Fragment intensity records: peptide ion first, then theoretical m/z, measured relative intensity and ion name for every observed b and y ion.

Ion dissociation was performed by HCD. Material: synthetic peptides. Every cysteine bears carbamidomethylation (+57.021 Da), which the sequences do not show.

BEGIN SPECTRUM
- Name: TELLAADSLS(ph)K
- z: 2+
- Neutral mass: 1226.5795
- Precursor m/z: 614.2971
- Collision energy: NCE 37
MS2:
147.113   110 "y1"
231.098   1000 "b2"
314.111   50 "y2"
344.182   240 "b3"
514.227   30 "y4"
599.340   310 "b6"
629.254   30 "y5"
700.291   50 "y6"
771.328   80 "y7"
884.412   60 "y8"
997.497   30 "y9"
END SPECTRUM

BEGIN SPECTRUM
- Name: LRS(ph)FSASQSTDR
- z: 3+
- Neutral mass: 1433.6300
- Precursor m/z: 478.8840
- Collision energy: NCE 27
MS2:
175.119   160 "y1"
290.146   70 "y2"
303.646   30 "y5++"
336.149   50 "b5++"
347.162   80 "y6++"
371.668   20 "b6++"
391.194   240 "y3"
415.184   70 "b7++"
478.226   1000 "y4"
606.284   310 "y5"
671.291   110 "b5"
693.316   270 "y6"
742.328   200 "b6"
764.353   20 "y7"
END SPECTRUM

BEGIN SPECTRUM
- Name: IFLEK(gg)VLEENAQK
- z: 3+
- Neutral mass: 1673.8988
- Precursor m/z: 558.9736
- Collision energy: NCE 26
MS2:
147.113   60 "y1"
261.160   390 "b2"
275.171   30 "y2"
346.208   30 "y3"
373.216   10 "b5++"
374.244   50 "b3"
416.214   70 "y7++"
422.750   20 "b6++"
460.251   70 "y4"
479.292   20 "b7++"
503.286   40 "b4"
543.813   20 "b8++"
586.817   170 "y9++"
589.294   190 "y5"
651.338   160 "y10++"
707.880   1000 "y11++"
718.337   490 "y6"
745.424   50 "b5"
781.415   440 "y12++"
831.421   380 "y7"
844.493   170 "b6"
930.489   140 "y8"
957.577   20 "b7"
1172.627   40 "y9"
END SPECTRUM

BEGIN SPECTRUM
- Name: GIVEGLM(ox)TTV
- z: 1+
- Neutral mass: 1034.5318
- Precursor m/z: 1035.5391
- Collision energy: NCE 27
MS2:
171.113   50 "b2"
219.134   30 "y2"
270.181   140 "b3"
320.182   50 "y3"
399.224   150 "b4"
456.245   340 "b5"
467.217   970 "y4"
569.329   860 "b6"
580.301   210 "y5"
637.323   290 "y6"
716.365   1000 "b7"
766.365   700 "y7"
817.412   780 "b8"
865.434   520 "y8"
918.460   590 "b9"
END SPECTRUM

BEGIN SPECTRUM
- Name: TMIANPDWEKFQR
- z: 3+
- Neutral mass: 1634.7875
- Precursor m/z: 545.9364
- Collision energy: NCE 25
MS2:
175.119   20 "y1"
233.095   240 "b2"
346.180   40 "b3"
447.235   20 "y6++"
450.246   20 "y3"
553.275   250 "y8++"
578.341   10 "y4"
610.296   160 "y9++"
645.815   470 "y10++"
702.357   1000 "y11++"
707.383   100 "y5"
767.877   50 "y12++"
893.463   20 "y6"
1105.542   50 "y8"
END SPECTRUM

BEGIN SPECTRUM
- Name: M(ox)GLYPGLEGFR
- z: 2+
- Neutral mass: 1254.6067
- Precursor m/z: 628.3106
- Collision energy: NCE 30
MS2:
175.119   30 "y1"
205.064   210 "b2"
318.148   570 "b3"
379.209   50 "y3"
388.208   90 "y7++"
469.740   30 "y8++"
481.212   60 "b4"
508.251   20 "y4"
621.336   10 "y5"
678.357   80 "y6"
775.410   1000 "y7"
938.473   420 "y8"
1051.557   40 "y9"
1108.579   50 "y10"
END SPECTRUM

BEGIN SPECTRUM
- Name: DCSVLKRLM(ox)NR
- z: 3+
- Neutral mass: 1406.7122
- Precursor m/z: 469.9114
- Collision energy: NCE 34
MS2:
175.119   260 "y1"
276.065   170 "b2"
289.162   20 "y2"
353.195   40 "y5++"
363.097   40 "b3"
417.242   120 "y6++"
430.226   20 "b7++"
473.784   320 "y7++"
523.319   260 "y8++"
549.281   30 "y4"
566.835   1000 "y9++"
646.850   60 "y10++"
END SPECTRUM

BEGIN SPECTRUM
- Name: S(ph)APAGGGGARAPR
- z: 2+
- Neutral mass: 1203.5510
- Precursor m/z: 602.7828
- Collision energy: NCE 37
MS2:
175.119   80 "y1"
272.172   60 "y2"
314.188   20 "y6++"
342.699   20 "y7++"
343.209   60 "y3"
371.209   30 "y8++"
399.720   60 "y9++"
435.239   20 "y10++"
483.765   1000 "y11++"
519.284   640 "y12++"
627.369   10 "y6"
684.390   20 "y7"
741.411   40 "y8"
798.433   130 "y9"
869.470   140 "y10"
966.523   30 "y11"
END SPECTRUM

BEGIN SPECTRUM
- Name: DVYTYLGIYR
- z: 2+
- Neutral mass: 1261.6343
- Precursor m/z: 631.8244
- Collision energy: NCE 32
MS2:
175.119   210 "y1"
215.103   380 "b2"
338.182   150 "y2"
378.166   130 "b3"
451.266   60 "y3"
479.214   80 "b4"
508.288   960 "y4"
621.372   780 "y5"
784.435   910 "y6"
885.483   1000 "y7"
1048.546   700 "y8"
END SPECTRUM

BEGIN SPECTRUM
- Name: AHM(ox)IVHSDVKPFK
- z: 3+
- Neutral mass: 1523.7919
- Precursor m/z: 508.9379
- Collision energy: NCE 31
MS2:
147.113   360 "y1"
209.103   1000 "b2"
294.181   80 "y2"
309.702   40 "y5++"
353.179   210 "b6++"
356.139   170 "b3"
391.234   460 "y3"
396.695   50 "b7++"
410.732   110 "y7++"
454.208   140 "b8++"
469.223   160 "b4"
479.261   480 "y8++"
503.742   60 "b9++"
519.329   80 "y4"
528.795   90 "y9++"
567.790   40 "b10++"
568.291   310 "b5"
585.338   70 "y10++"
616.316   70 "b11++"
658.855   550 "y11++"
689.850   80 "b12++"
705.350   100 "b6"
727.385   80 "y12++"
733.424   140 "y6"
820.456   410 "y7"
957.515   120 "y8"
1006.477   60 "b9"
1056.584   40 "y9"
END SPECTRUM

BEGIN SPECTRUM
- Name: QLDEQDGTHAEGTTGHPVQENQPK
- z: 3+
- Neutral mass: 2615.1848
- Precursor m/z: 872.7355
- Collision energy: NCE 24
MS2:
242.150   200 "b2"
244.166   400 "y2"
470.248   400 "y8++"
696.847   200 "y13++"
729.305   200 "b6"
839.359   400 "b16++"
865.416   200 "y16++"
939.489   1000 "y8"
944.451   800 "y18++"
1001.964   400 "y19++"
1065.970   400 "b20++"
1188.028   1000 "y22++"
END SPECTRUM

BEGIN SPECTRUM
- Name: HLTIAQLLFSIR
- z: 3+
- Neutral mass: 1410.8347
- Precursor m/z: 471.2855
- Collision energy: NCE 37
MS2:
175.119   420 "y1"
251.150   380 "b2"
268.663   150 "b5++"
288.203   50 "y2"
352.198   160 "b3"
375.235   270 "y3"
465.282   300 "b4"
522.303   1000 "y4"
536.319   320 "b5"
635.388   490 "y5"
664.378   390 "b6"
748.472   320 "y6"
END SPECTRUM

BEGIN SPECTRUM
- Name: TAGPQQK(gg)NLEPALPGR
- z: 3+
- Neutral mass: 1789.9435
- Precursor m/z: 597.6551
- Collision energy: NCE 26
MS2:
173.092   50 "b2"
230.114   20 "b3"
305.687   360 "y6++"
329.193   110 "y3"
442.277   50 "y4"
455.225   40 "b5"
470.236   10 "b8++"
513.314   50 "y5"
526.778   60 "b9++"
583.283   70 "b6"
591.299   100 "b10++"
610.367   1000 "y6"
739.410   90 "y7"
781.426   20 "y13++"
809.937   70 "y14++"
825.421   30 "b7"
852.494   20 "y8"
939.464   30 "b8"
966.537   10 "y9"
1052.548   10 "b9"
1181.591   60 "b10"
END SPECTRUM